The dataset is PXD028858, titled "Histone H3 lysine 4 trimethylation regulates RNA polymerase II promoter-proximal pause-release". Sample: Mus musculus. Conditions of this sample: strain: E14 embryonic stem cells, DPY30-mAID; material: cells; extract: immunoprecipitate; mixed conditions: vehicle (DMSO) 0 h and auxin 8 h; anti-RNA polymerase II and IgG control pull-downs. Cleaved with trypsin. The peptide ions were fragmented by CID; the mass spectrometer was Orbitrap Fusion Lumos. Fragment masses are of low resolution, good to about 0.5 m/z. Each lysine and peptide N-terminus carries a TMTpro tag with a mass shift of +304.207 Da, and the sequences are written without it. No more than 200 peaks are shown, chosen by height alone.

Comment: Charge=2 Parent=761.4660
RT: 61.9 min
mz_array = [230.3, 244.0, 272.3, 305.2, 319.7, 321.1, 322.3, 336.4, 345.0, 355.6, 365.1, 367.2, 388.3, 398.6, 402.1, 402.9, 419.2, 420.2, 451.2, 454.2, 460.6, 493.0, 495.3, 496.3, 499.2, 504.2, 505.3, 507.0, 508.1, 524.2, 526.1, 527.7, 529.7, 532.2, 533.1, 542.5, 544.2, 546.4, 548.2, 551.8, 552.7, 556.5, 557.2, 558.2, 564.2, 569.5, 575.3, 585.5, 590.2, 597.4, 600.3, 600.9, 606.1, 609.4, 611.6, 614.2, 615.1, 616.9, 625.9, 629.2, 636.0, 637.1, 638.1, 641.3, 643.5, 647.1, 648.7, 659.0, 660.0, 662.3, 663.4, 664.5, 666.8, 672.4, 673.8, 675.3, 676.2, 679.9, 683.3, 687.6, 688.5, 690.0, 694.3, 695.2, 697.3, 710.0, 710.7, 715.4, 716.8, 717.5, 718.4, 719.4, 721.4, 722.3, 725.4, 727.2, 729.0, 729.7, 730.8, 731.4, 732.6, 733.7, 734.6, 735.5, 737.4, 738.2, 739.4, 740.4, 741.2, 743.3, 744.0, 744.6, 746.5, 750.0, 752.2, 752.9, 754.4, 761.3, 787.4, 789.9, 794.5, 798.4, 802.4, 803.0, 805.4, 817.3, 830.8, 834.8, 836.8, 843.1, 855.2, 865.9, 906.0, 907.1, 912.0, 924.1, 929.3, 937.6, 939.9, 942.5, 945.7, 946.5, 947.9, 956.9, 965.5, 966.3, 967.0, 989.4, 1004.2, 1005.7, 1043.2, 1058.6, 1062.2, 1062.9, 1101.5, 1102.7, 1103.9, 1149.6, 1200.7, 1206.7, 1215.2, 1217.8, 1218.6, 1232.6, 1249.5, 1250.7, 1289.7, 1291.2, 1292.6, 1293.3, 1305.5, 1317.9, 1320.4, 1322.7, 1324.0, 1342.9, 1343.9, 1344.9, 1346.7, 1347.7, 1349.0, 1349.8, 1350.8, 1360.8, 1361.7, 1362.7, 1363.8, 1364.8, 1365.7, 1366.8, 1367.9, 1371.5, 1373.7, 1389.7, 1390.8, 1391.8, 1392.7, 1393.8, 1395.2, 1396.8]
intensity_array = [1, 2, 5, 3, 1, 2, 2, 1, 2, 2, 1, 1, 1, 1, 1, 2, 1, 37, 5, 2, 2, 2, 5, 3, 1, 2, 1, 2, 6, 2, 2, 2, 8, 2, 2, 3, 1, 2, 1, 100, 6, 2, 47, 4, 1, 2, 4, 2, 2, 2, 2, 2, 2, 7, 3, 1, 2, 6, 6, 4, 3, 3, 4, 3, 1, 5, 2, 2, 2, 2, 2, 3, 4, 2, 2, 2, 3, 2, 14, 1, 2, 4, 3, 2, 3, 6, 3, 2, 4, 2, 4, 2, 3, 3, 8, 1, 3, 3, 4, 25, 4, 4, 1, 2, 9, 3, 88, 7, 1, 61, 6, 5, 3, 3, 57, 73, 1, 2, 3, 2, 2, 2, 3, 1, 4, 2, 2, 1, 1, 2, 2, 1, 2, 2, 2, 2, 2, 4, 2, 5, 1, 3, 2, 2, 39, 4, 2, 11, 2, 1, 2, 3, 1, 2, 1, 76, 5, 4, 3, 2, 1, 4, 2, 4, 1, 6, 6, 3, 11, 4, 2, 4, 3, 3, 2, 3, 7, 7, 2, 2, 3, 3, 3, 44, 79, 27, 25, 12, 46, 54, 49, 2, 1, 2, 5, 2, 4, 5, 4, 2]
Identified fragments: 557.2 (y5); 989.4 (y6 +K); 1102.7 (y7 +L); 551.8 (y7++); 420.2 (b1 +D); 965.5 (b3 +LK); 1250.7 (b6 +PST); 1347.7 (b7 +P); 937.6 (a3); 752.2 (parent-H2O++); 558.2 (y5 iso1); 1103.9 (y7 iso1)
ID: DLKPSTPR [0.95]
Formula: C55[13C]14H118N14[15N]4O19
Calculated monoisotopic mass: 1520.9172 Da
Intensity explained: 26%
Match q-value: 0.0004
Protein match: Nucleophosmin (Npm1, Q61937)
Location: 212-219
Species: Mus musculus